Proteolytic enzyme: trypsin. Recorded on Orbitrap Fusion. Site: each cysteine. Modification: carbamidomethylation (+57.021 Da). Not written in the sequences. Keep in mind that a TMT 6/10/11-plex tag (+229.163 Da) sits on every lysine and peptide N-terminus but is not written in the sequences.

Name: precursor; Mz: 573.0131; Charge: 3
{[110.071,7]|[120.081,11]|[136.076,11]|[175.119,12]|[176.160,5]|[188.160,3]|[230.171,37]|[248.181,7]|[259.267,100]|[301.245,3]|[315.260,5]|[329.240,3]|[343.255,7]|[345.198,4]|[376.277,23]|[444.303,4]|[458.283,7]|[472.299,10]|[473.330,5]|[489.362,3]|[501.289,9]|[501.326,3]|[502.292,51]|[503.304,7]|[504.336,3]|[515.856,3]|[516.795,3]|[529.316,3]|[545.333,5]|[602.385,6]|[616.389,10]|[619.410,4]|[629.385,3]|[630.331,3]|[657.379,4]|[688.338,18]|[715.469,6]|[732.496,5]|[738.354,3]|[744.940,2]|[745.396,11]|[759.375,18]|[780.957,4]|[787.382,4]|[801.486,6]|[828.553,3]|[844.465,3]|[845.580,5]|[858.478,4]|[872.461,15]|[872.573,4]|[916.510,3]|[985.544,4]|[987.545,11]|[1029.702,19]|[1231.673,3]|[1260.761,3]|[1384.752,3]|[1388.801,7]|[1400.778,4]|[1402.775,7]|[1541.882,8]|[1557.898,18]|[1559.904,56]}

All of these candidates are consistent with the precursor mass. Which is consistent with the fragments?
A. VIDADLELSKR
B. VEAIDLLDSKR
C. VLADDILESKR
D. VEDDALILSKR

D (VEDDALILSKR). b and y ions matched: 7 for A, 6 for B, 5 for C and 12 for D.

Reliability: very strong
Matched peaks:
175.119  y1
230.171  cleaved tag
301.245  a1
329.240  b1
458.283  b2
602.385  y3-NH3
619.410  y3
688.338  b4
715.469  y4-NH3
732.496  y4
759.375  b5
828.553  y5-NH3
844.465  a6
845.580  y5
872.461  b6
985.544  b7
1029.702  y7
1388.801  y10